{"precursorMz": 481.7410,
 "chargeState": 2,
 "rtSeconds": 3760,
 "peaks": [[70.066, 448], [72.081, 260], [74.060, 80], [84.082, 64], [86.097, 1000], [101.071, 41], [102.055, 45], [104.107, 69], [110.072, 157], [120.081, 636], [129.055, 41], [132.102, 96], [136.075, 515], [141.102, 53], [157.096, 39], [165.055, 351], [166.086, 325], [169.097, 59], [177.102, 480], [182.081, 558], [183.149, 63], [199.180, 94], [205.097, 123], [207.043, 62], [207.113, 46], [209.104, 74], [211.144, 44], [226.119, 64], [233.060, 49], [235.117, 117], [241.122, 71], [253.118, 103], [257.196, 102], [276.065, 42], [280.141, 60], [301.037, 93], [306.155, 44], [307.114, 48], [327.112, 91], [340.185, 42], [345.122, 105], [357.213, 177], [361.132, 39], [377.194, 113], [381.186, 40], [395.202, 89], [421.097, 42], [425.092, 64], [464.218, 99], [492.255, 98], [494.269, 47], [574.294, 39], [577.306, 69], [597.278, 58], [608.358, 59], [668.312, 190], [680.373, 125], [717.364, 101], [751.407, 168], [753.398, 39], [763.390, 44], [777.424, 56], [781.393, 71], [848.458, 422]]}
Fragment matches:
182.081  y1+ +Y
574.294  y5+
205.097  b2+ +GF
597.278  b6+
668.312  b7+ +A
781.393  b8+ +I
763.390  b8-H2O+
177.102  a2+
753.398  a8+
209.104  int(HA)
235.117  int(PH)
280.141  int(HAA)
306.155  int(PHA)
377.194  int(PHAA)
70.066  imm P
86.097  imm L/I
110.072  imm H
120.081  imm F
136.075  imm Y
Best candidate: GFSPHAAIY (probable)
Error: +1.7 ppm; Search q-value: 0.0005; Observed mass: 961.467 Da; Order not shown by the fragments: G1-F2, S3-P4, H5-A6
Probably co-isolated: LPASVHPQL [z=2] - y1+ 132.102, b2+ 211.144, y3+ 357.213, y4+ 494.269, y6+ 680.373, y7+ 751.407, y8+ 848.458

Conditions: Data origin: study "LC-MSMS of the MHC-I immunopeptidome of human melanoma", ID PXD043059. In terms of species, the sample is from Homo sapiens. The sample: extract: MHC class I immunoprecipitated peptides. Peptides analyzed as is, no protease digest. The mass spectrometer was orbitrap.